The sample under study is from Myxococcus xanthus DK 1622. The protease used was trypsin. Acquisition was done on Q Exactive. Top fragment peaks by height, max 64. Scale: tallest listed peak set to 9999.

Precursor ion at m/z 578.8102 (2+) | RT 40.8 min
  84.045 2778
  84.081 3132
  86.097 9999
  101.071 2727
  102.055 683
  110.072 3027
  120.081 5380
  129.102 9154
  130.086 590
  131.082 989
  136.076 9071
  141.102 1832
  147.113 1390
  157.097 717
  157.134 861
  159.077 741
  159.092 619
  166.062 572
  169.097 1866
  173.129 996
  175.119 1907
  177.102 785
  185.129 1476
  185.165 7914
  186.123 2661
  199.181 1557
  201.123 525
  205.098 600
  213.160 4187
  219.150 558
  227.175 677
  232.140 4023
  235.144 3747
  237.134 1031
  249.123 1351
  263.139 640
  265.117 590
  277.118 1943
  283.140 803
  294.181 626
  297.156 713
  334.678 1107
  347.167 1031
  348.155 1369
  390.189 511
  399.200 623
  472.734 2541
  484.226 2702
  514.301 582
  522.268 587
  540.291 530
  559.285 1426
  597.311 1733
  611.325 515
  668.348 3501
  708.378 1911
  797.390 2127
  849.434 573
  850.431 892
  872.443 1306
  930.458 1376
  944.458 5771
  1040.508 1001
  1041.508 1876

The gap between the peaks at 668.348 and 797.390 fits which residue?
Here the gap is 129.042, a match for glutamate (E) with its residue mass of 129.043.

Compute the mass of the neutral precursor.
Multiplying (m/z − 1.00728) by 2 gives a neutral mass of 1155.606 Da.

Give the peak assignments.
y1+ +R 175.119
y2+ +G 232.140
y3+ +N[+0.9840] 347.167
y4+ +H 484.226
y5+ +I 597.311
y6+ +A 668.348
y6++ 334.678
y7+ +E 797.390
y7++ 399.200
y8+ +F 944.458
y8++ 472.734
y9++ +V 522.268
b2+ +LV 213.160
a2+ 185.165
int(AI-CO) 157.134
int(AI) 185.129
int(FE-CO) 249.123
int(FE) 277.118
int(FEA) 348.155
imm E-H2O 84.045
imm L/I 86.097
imm E 102.055
imm H 110.072
imm F 120.081

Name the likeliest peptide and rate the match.
LVFEAIHN[+0.9840]GR
Match confidence: almost certain